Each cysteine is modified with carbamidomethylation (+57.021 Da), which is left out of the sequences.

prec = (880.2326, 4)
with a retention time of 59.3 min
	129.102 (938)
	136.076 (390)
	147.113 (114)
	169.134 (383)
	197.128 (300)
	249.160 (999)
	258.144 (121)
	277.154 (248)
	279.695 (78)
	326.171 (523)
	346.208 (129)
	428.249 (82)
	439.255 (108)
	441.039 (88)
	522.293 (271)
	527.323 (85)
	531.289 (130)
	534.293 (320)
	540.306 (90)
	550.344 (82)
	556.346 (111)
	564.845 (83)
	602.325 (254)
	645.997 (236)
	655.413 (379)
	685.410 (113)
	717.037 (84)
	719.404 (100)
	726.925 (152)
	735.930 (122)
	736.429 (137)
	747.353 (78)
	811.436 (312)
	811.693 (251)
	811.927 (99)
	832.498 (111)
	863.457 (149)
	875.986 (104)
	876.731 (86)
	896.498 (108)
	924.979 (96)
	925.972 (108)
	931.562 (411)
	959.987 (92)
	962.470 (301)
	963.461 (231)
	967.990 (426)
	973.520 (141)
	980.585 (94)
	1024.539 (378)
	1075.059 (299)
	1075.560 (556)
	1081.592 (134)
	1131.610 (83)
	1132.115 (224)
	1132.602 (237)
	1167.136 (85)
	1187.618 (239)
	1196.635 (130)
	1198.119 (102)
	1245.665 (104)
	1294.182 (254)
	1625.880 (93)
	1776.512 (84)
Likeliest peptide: YIKEGKIVPVEITISLLKREMDQTMAANAQK (0.99)
Precursor mass error: -1.0 ppm; Intensity explained: 68%; Organism: Homo sapiens; Neutral mass: 3516.901 Da
Annotation:
y1-H2O+: 129.10
immonium Y: 136.08
y1+: 147.11
internal VP-CO: 169.13
internal VP: 197.13
a2+: 249.16
y2-NH3+: 258.14
b2+: 277.15
internal PVE: 326.17
y3+: 346.21
internal IKEG: 428.25
internal PVEI: 439.26
y5+: 531.29
b4+: 534.29
internal PVEIT: 540.31
y6+: 602.33
b12++: 685.41
y19+++: 717.04
b6+: 719.40
b13-H2O++: 726.93
b13++: 735.93
b13++ isotope: 736.43
y13++: 747.35
b7+: 832.50
prec-NH3++++: 875.99
b8+: 931.56
y9+: 962.47
y17++: 967.99
y18++: 1024.54
y19++: 1075.06
y19++ isotope: 1075.56
y20++: 1131.61
y21-NH3++: 1187.62
y22++: 1245.67
y23++: 1294.18

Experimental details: The material is from Homo sapiens. The protease here was trypsin. Fragmentation method: HCD.